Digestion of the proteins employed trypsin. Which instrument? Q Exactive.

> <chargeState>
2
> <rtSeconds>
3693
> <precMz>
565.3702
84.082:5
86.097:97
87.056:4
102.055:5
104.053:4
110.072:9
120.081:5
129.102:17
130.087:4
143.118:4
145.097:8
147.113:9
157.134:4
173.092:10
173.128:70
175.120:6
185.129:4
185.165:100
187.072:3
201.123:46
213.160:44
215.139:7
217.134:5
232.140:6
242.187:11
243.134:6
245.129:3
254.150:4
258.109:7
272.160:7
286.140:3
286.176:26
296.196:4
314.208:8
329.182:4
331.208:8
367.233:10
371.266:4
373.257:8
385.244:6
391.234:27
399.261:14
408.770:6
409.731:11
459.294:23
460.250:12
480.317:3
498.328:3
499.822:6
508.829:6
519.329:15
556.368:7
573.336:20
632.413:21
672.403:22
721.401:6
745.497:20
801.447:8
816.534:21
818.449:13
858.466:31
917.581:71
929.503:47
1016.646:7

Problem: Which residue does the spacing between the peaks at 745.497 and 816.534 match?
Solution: That is a gap of 71.037, so it matches alanine (A) (residue mass 71.037).

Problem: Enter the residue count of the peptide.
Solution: The peptide is 10 residues long.

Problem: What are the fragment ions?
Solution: 147.11 y1, 391.23 y3, 519.33 y4, 632.41 y5, 745.50 y6, 816.53 y7, 408.77 y7++, 917.58 y8, 459.29 y8++, 1016.65 y9, 508.83 y9++, 213.16 b2, 314.21 b3, 385.24 b4, 498.33 b5, 129.10 y1-H2O, 130.09 y1-NH3, 499.82 y9-H2O++, 296.20 b3-H2O, 367.23 b4-H2O, 480.32 b5-H2O, 185.17 a2, 556.37 parent-H2O++, 145.10 internal TA-CO, 157.13 internal AI-CO, 173.09 internal TA, 173.13 internal VT-CO, 185.13 internal AI, 201.12 internal VT, 217.13 internal PF-CO, 242.19 internal IK, 245.13 internal PF, 254.15 internal VTA-H2O, 272.16 internal VTA, 286.18 internal TAI, 399.26 internal TAII, 84.08 imm K-NH3, 86.10 imm L/I, 120.08 imm F

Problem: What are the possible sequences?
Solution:
  IVTAIIKPFK [near certain, 99%]

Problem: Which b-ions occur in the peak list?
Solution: b2, b3, b4 and b5.

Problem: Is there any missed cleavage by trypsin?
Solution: Zero.

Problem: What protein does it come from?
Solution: Nitrogen regulatory protein P-II (glnK_1, A0A9W6LRZ1, Methylocystis echinoides), residues 3 to 12 (other genes whose proteins hold it: 1).

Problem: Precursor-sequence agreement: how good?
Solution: Taking 565.3708 as the calculated m/z, the error equals -1.1 ppm.